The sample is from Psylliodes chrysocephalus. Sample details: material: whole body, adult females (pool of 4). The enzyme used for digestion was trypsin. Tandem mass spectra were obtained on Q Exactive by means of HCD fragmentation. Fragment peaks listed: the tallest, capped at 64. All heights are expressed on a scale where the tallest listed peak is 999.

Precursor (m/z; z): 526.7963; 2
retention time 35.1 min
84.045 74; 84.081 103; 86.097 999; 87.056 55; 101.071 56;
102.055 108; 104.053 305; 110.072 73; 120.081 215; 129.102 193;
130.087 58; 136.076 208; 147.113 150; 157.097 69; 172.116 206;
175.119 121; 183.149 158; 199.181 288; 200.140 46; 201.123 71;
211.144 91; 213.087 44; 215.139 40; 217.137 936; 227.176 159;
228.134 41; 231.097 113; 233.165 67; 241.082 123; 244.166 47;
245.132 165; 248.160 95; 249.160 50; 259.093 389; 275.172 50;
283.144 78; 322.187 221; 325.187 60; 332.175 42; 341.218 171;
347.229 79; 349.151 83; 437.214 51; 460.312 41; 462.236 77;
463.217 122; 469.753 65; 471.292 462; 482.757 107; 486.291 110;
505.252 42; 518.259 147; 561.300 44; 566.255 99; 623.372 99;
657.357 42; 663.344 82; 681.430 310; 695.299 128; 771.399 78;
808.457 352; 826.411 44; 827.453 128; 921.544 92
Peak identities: 86.097 imm(L/I), 217.137 a2, 808.457 y7, 104.053 imm(M), 136.076 imm(Y), 129.102 y1-18, 245.132 b2, 147.113 y1, 84.081 imm(K-17), 623.372 y5, 248.160 y2, 921.544 y8, 349.151 int(GQY), 347.229 y3, 462.236 int(LGQY), 84.045 imm(Q-17), 130.087 y1-17, 101.071 imm(Q), 460.312 y4
Hits:
  MLGQYLVTK (very strong, 99%)
Chemical formula: C48H81N11O13S | Calculated monoisotopic mass: 1051.5736 Da | Mass error: +4.2 ppm | Explained intensity: 44% | Backbone bonds with an ion: 7 of 8 | Protein match: Succinate--CoA ligase [ADP-forming] subunit beta, mitochondrial (PSYICH_LOCUS8601, A0A9P0CZ46) | Protein's organism: Psylliodes chrysocephalus | Order taken from the database: G3-Q4